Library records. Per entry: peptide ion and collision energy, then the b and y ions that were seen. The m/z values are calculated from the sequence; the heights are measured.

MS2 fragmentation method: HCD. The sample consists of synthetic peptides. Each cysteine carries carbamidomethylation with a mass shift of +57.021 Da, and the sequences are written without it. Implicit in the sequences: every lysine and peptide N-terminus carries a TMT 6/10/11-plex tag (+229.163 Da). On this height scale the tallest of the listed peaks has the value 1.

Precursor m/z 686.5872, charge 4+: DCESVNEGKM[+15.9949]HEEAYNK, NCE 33
673.977,1.000 (b13+++);630.962,0.833 (b12+++);697.656,0.750 (b14+++);490.319,0.667 (y2);653.382,0.667 (y3);
724.419,0.500 (y4);853.462,0.500 (y5);587.948,0.333 (b11+++);376.276,0.250 (y1);721.302,0.250 (b4);
739.372,0.250 (b9++);560.285,0.167 (y7++);560.964,0.167 (y10+++);752.010,0.167 (b15+++);812.889,0.167 (b10++);
820.371,0.167 (b5);982.504,0.167 (y6);634.270,0.083 (b3);840.943,0.083 (y10++);962.485,0.083 (y12++)

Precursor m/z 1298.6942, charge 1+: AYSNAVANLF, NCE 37
665.346,1.000 (b4);736.383,0.970 (b5);835.451,0.400 (b6);301.207,0.390 (b1);464.271,0.310 (b2);
551.303,0.290 (b3);906.488,0.200 (b7);1020.531,0.140 (b8);1133.615,0.010 (b9)

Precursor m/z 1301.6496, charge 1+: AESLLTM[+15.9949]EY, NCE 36
630.366,1.000 (b4);517.282,0.970 (b3);743.450,0.560 (b5);430.250,0.430 (b2);844.498,0.260 (b6);
301.207,0.210 (b1);458.159,0.010 (y3);991.533,0.010 (b7)

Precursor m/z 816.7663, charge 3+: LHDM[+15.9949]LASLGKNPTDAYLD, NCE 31
827.971,1.000 (b11++);371.691,0.920 (b4++);428.233,0.880 (b5++);463.752,0.760 (b6++);770.950,0.550 (b10++);
507.268,0.440 (b7++);1020.053,0.400 (b15++);984.535,0.380 (b14++);247.129,0.330 (y2);1101.585,0.280 (b16++);
595.340,0.230 (b3);298.174,0.150 (b3++);926.497,0.140 (b6);343.254,0.110 (b1);592.321,0.100 (b9++);
855.460,0.100 (b5);927.021,0.100 (b13++);480.313,0.090 (b2);1322.679,0.090 (y10);563.810,0.080 (b8++);
1013.529,0.080 (b7);742.376,0.070 (b4);794.357,0.060 (y7);876.498,0.050 (b12++);1126.613,0.050 (b8);
1522.795,0.050 (y12);410.192,0.040 (y3);134.045,0.020 (y1)

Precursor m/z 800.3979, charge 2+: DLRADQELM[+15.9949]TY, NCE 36
800.446,1.000 (b5);529.277,0.780 (b7++);400.727,0.630 (b5++);585.819,0.460 (b8++);1057.548,0.390 (b7);
345.197,0.250 (b1);1170.632,0.240 (b8);182.081,0.230 (y1);659.337,0.180 (b9++);283.129,0.160 (y2);
464.756,0.110 (b6++);928.505,0.080 (b6);458.281,0.060 (b2);614.382,0.060 (b3)

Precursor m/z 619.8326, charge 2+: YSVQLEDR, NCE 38
175.119,1.000 (y1);290.146,0.564 (y2);707.393,0.295 (b4);579.334,0.218 (b3);480.266,0.192 (b2);
393.234,0.179 (b1);846.432,0.115 (y7);820.477,0.103 (b5);1064.546,0.103 (b7);949.519,0.090 (b6);
532.273,0.038 (y4);759.400,0.038 (y6);419.188,0.026 (y3);660.331,0.026 (y5)

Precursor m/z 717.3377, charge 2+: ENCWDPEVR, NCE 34
500.283,1.000 (y4);274.187,0.410 (y2);934.393,0.380 (b5);175.119,0.140 (y1);359.213,0.080 (b1);
473.256,0.040 (b2);633.286,0.040 (b3);1160.488,0.030 (b7);819.366,0.020 (b4);1075.463,0.010 (y8)

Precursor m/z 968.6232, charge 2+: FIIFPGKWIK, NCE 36
1186.771,1.000 (y6);603.407,0.820 (b3);490.323,0.770 (b2);377.239,0.700 (b1);376.276,0.550 (y1);
750.475,0.540 (b4);1333.840,0.540 (y7);489.360,0.190 (y2);724.447,0.190 (b8++);593.889,0.180 (y6++);
1560.008,0.180 (y9)

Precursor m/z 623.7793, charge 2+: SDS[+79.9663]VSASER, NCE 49
175.119,1.000 (y1);432.229,0.440 (b2);317.202,0.190 (b1);304.162,0.100 (y2);549.263,0.100 (y5);
648.331,0.090 (y6);391.194,0.070 (y3);462.231,0.070 (y4)

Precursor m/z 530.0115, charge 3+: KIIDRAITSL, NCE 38
464.815,1.000 (b4++);660.404,0.786 (y6);219.134,0.762 (y2);132.102,0.500 (y1);294.218,0.500 (b1++);
350.760,0.333 (b2++);407.302,0.333 (b3++);888.515,0.310 (y8);1001.599,0.214 (y9);685.450,0.190 (b8++);
634.926,0.167 (b7++);728.966,0.167 (b9++);775.431,0.167 (y7);542.866,0.143 (b5++);320.182,0.119 (y3);
578.384,0.095 (b6++);587.428,0.048 (b1);928.623,0.048 (b4)